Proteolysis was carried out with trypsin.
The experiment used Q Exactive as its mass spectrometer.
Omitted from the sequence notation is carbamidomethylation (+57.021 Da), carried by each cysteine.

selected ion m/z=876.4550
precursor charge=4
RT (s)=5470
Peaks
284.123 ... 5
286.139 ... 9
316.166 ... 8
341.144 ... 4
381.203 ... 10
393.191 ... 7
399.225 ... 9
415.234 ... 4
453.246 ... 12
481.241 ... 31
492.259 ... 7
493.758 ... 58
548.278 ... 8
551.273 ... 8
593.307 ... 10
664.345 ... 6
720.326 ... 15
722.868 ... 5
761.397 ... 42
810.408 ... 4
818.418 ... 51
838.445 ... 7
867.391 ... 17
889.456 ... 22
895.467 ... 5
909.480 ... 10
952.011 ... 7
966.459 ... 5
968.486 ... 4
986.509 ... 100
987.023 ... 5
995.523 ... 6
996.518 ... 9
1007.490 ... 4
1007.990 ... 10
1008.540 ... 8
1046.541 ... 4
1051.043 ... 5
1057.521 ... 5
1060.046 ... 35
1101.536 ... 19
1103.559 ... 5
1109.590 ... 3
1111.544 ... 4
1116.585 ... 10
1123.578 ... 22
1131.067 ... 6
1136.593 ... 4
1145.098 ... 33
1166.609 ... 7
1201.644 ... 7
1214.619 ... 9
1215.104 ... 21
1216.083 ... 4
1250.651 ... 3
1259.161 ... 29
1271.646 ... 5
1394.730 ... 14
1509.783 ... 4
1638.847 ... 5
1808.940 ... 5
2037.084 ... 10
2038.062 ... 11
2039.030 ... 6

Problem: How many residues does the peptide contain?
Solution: 33 amino acid residues.

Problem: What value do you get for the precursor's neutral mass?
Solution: (m/z − 1.00728) × 4 = 3501.791 Da.

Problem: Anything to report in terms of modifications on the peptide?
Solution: No, none to report.

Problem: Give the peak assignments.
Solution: 284.123 -> int DPA, 286.139 -> int AVD, 341.144 -> int DPAG, 381.203 -> y7^2, 393.191 -> y3, 399.225 -> int LAVD, 453.246 -> a4, 481.241 -> b4, 492.259 -> y4, 493.758 -> y10^2, 551.273 -> y11^2, 593.307 -> y5, 664.345 -> y6, 761.397 -> y7, 818.418 -> y8, 838.445 -> b7, 889.456 -> y9, 895.467 -> b16^2, 909.480 -> b8, 952.011 -> b17^2, 986.509 -> y10, 995.523 -> b18^2, 1051.043 -> b19-18^2, 1060.046 -> b19^2, 1101.536 -> y11, 1116.585 -> b20^2, 1123.578 -> b10, 1136.593 -> b21-17^2, 1145.098 -> b21^2, 1201.644 -> b22^2, 1214.619 -> y12, 1250.651 -> b23-17^2, 1259.161 -> b23^2, 1271.646 -> y13

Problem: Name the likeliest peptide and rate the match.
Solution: TELHPFLAVDPTRPQSLSELGLDPAGPATVSMR [0.99]